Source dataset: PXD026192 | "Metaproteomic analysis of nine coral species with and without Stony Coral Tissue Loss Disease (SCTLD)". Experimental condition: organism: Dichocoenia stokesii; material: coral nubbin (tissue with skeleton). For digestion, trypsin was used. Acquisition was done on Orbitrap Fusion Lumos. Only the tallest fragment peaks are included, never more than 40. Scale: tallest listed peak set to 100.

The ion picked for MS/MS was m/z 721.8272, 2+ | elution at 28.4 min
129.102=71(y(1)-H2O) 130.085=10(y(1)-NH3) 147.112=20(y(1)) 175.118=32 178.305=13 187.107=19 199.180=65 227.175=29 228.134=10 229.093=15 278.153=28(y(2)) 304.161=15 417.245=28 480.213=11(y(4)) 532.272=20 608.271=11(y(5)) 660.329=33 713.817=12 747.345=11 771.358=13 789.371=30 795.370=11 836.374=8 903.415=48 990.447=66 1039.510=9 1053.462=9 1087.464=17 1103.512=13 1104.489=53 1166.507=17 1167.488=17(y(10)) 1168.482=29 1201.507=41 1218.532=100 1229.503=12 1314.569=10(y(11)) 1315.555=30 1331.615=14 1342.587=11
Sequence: KFDEESVQSDMK
Confidence: 90%
Elemental formula: C60H95N15O24S | Precursor mass error: +0.2 ppm | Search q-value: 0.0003 | Observed mass: 1441.640 Da | Order taken from the database: D3-V7, S9-D10